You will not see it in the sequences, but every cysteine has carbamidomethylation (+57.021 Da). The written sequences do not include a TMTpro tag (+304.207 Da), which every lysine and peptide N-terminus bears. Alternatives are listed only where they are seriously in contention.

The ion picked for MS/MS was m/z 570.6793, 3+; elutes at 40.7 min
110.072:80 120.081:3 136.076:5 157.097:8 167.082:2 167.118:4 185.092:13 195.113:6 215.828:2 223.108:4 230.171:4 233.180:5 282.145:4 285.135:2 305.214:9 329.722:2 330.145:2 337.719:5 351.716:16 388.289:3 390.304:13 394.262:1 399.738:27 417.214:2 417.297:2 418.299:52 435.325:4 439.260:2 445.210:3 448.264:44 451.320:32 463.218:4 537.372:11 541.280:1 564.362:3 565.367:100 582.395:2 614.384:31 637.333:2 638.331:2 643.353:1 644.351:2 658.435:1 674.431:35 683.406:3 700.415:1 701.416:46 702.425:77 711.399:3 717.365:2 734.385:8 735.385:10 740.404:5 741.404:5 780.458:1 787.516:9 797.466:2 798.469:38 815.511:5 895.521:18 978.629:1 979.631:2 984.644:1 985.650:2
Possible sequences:
1) LFHIPPSYK | near certain, 99%
PTMs: only the fixed ones; Calculated monoisotopic mass: 1709.0162 Da; Matched intensity: 88%; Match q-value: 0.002; Protein match: Apoptosis inhibitor 5 (API5, Q9BZZ5); Neutral mass: 1709.016 Da
What each peak is: 451.32 (y(1)), 614.38 (y(2)), 701.42 (y(3)), 798.47 (y(4)), 399.74 (y(4)^2+), 895.52 (y(5)), 448.26 (y(5)^2+), 418.30 (b(1)), 565.37 (b(2)), 702.43 (b(3)), 351.72 (b(3)^2+), 815.51 (b(4)), 683.41 (y(3)-H2O), 780.46 (y(4)-H2O), 439.26 (y(5)-H2O^2+), 390.30 (a(1)), 537.37 (a(2)), 674.43 (a(3)), 787.52 (a(4)), 157.10 (int. PS-CO), 167.08 (int. PS-H2O), 167.12 (int. PP-CO), 185.09 (int. PS), 195.11 (int. PP), 282.15 (int. PPS), 285.14 (int. FH), 445.21 (int. PPSY), 110.07 (imm(H)), 120.08 (imm(F)), 136.08 (imm(Y)), 305.21 (whole tag)

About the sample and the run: The sample was prepared from Homo sapiens. Experimental condition: material: cells; health: childhood B cell precursor acute lymphoblastic leukemia; extract: soluble protein after heat treatment; fraction: 56. Protein digestion was performed with trypsin. Fragmentation by HCD; spectra measured on Q Exactive HF.